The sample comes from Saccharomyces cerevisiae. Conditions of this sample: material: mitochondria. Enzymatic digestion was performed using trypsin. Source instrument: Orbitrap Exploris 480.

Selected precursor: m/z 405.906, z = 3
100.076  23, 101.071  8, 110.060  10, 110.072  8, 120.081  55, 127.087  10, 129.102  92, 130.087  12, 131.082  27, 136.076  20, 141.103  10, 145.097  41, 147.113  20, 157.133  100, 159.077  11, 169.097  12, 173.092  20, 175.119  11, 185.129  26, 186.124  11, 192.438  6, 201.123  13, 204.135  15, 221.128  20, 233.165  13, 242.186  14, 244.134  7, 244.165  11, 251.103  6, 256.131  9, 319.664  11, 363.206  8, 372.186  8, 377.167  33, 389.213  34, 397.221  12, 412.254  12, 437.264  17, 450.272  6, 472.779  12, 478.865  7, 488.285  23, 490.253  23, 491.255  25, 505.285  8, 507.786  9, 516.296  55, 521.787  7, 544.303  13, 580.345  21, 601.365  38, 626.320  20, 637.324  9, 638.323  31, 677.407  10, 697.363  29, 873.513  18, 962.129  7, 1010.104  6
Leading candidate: ALSASK(cam)LVGQGK [0.75]; alternatively another sequence or form [0.25]
Observed mass: 1214.696 Da
Assignments: a(2) at 157.133; y(1)-H2O at 129.102; y(10)++ at 516.296; y(6) at 601.365; y(4) at 389.213; b(2) at 185.129; y(5) at 488.285; y(1) at 147.113; y(8) at 873.513; y(8)++ at 437.264; y(2) at 204.135; y(1)-NH3 at 130.087; y(9)++ at 472.779; y(2)-H2O at 186.124; a(3) at 244.165; y(10)-NH3++ at 507.786; immonium Q at 101.071; y(4)-NH3 at 372.186